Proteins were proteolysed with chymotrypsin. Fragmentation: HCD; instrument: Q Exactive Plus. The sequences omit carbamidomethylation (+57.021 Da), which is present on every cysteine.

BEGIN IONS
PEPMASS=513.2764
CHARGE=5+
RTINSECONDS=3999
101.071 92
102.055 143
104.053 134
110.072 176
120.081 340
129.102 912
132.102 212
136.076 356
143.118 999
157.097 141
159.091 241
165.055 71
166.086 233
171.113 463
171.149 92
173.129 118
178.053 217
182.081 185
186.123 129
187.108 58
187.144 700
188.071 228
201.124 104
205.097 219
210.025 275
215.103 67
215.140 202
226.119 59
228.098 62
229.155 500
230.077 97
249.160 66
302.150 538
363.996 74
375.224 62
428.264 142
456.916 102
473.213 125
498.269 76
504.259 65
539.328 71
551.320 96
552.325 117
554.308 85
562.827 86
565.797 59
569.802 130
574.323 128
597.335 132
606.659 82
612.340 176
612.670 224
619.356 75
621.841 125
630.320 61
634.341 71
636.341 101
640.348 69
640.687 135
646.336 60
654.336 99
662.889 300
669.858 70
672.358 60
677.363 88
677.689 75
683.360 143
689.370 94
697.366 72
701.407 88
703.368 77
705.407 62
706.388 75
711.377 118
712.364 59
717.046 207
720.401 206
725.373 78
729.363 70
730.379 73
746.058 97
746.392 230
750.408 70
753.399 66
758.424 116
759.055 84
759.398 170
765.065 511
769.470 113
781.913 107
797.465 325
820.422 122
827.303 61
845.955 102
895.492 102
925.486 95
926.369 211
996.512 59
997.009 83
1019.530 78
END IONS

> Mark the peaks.
205.097,y1
302.150,y2
725.373,y12(2+)
781.913,y13(2+)
845.955,y14(2+)
895.492,y15(2+)
597.335,y15(3+)
640.348,y16(3+)
683.360,y17(3+)
717.046,y18(3+)
746.058,y19(3+)
765.065,y20(3+)
171.113,b2
143.118,a2
101.071,imm(Q)
102.055,imm(E)
104.053,imm(M)
136.076,imm(Y)
159.091,imm(W)
640.687,y16(3+) isotope
746.392,y19(3+) isotope

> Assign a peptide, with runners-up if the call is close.
AVVGSTEEVKIGNKMAKARQYPW (confident, 99%)

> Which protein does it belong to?
Septin-11 (SEPTIN11, Q9NVA2), residues 235 to 257.

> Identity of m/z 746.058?
You are looking at y19(3+) at m/z 746.058, which corresponds to the last 19 residues (STEEVKIGNKMAKARQYPW), charge 3+.